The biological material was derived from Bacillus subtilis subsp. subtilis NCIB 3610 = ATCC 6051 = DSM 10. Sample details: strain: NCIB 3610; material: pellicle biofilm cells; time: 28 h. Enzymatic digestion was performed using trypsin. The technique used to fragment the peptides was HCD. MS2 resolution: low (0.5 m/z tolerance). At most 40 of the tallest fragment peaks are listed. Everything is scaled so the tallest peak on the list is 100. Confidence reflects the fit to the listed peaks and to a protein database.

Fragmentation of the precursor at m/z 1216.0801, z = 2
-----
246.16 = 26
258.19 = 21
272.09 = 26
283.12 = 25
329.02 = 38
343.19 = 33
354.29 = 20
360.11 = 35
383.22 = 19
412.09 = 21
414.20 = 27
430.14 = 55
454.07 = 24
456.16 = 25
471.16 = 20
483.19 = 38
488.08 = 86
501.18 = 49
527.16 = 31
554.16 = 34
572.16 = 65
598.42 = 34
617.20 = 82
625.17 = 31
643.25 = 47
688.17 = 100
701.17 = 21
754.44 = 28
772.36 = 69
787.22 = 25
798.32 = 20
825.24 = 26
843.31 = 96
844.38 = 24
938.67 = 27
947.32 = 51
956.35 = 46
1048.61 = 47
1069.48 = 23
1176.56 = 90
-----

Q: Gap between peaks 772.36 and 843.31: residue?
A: The gap is 70.95, which matches alanine (A), residue mass 71.04.

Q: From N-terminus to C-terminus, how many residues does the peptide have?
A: The peptide has 23 residues.

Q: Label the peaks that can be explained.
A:
- y6, 688.17
- b9, 843.31
- y10, 1176.56
- y4, 488.08
- y5, 617.20
- b8, 772.36
- b6, 572.16
- b4, 430.14
- y8, 947.32
- b5, 501.18
- y9, 1048.61
- b7, 643.25
- b10, 956.35
- b5-H2O, 483.19
- y3, 360.11
- b6-H2O, 554.16
- b7-H2O, 625.17
- y2, 246.16
- b9-H2O, 825.24
- b3-H2O, 283.12
- y7, 787.22
- b9 isotope, 844.38
- b11, 1069.48
- b4-H2O, 412.09
- y4-NH3, 471.16

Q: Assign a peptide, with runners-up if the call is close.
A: ATQEAAAEALLADQTC[+57.0215]VAEQNAR, near certain, 99%

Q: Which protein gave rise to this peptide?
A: L-glutamine--4-(methylsulfanyl)-2-oxobutanoate aminotransferase (mtnE, O31665), residues 276 to 298.

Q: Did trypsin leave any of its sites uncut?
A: None.

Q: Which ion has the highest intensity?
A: Ion y6 is the peak at m/z 688.17: the last 6 residues (AEQNAR), charge 1+.

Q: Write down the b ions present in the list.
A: b4, b5, b6, b7, b8, b9, b10 and b11.